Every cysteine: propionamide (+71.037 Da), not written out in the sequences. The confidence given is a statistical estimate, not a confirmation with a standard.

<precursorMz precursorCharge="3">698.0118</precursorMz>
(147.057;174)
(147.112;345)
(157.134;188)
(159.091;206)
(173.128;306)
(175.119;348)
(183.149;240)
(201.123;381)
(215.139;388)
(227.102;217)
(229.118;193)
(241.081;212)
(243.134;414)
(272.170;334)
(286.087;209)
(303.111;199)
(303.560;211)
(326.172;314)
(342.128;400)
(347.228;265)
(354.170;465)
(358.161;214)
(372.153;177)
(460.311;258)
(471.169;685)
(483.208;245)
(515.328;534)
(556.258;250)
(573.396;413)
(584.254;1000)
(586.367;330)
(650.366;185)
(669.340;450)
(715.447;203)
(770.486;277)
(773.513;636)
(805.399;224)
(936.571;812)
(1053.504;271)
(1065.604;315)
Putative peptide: (pyro)-QEIECQNQEYSLLLSIK, secure, 99%
Modifications: cyclisation to pyroglutamate on the N-terminus
Calculated mass: 2091.0194 Da
Explained intensity: 27%
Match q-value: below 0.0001
Protein: Keratin, type I cytoskeletal 9 (KRT9, P35527)
Position in protein: 428-444
Protein's organism: Homo sapiens
Neutral mass: 2091.014 Da
Peak annotations: y1 at 147.112, b2 at 241.081, a3 at 326.172, y3 at 347.228, int(NQE) at 372.153, y4 at 460.311, b4 at 483.208, y5 at 573.396, y7 at 773.513, y8 at 936.571

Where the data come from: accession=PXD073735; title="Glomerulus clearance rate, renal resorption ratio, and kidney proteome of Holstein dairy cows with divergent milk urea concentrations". Derived from Bos taurus. The study asks why Holstein dairy cows with high milk urea concentrations have lower renal clearance of urea, uric acid and creatinine. It compares renal clearance and the kidney cortex and medulla proteome of 9 high-milk-urea cows with 9 low-milk-urea cows kept on the same diet. Sample details: strain: German Holstein; material: kidney cortex and medulla; medium: total mixed ration, 15% crude protein. Digestion enzyme: trypsin. Recorded on Q Exactive HF.